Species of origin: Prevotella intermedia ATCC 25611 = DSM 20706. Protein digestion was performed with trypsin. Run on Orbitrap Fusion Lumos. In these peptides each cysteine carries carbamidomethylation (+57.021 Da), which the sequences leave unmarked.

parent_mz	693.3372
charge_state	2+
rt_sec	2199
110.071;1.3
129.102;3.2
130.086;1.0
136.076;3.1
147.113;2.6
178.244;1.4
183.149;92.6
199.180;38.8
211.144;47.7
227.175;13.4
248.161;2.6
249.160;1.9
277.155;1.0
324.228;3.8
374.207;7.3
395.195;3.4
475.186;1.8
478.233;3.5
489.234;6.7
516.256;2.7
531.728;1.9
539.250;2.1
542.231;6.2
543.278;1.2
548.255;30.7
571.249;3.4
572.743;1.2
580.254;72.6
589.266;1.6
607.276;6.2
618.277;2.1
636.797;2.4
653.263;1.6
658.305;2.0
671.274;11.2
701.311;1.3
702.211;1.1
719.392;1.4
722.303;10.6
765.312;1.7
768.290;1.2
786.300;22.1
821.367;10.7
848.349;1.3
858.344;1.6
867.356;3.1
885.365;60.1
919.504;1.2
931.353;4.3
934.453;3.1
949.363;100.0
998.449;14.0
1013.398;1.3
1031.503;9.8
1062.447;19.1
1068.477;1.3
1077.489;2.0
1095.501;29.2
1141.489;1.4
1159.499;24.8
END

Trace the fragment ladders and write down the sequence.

Precursor m/z 693.3372 at 2+ works out to 1384.660 Da neutral mass.

In the y series, reading runs from the C-terminus and begins at water plus a proton (19.018):
y1 147.113: +128.095 = K
y2 248.161: +101.048 = T
y3 395.195: +147.034 = M(+15.99)
y4 542.231: +147.036 = M(+15.99)
y5 671.274: +129.043 = E
y6 786.300: +115.026 = D
y7 949.363: +163.063 = Y
y8 1062.447: +113.084 = L/I
y9 1159.499: +97.052 = P
Gap between the last y ion and the whole peptide (MH+): 226.17 = tentatively L/I + L/I

The b series is read from the N-terminus and starts from a proton (1.007):
b2 227.175: +226.168 = tentatively L/I + L/I
b3 324.228: +97.053 = P

Reading, N- to C-terminus: [226.168]PLYDEM[+15.9949]M[+15.9949]TK (unresolved stretches are given as masses). Any L could be I.

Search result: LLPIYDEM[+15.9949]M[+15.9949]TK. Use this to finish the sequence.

LL accounts for the 226.168 gap (calc. 226.168).
The peptide's calculated mass is 1384.662 Da.

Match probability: 99%
Ions assigned:
- y1-18, 129.10
- y1-17, 130.09
- imm Y, 136.08
- y1, 147.11
- internal-LP-28, 183.15
- a2, 199.18
- internal-LP, 211.14
- b2, 227.18
- y2, 248.16
- internal-IY-28, 249.16
- internal-IY, 277.16
- b3, 324.23
- internal-PIY, 374.21
- y3, 395.20
- y7^2, 475.19
- y4-64, 478.23
- internal-PIYD, 489.23
- y8^2, 531.73
- y4, 542.23
- y9-64^2, 548.26
- y9-18^2, 571.25
- y9^2, 580.25
- y5-64, 607.28
- internal-PIYDE, 618.28
- y10^2, 636.80
- y5-18, 653.26
- y5, 671.27
- y6-64, 722.30
- internal-PIYDEM[+15.9949], 765.31
- y6-18, 768.29
- y6, 786.30
- y7-64, 885.37
- y7-18, 931.35
- y7, 949.36
- y8-64, 998.45
- y8, 1062.45
- y9-64, 1095.50
- y9-18, 1141.49
- y9, 1159.50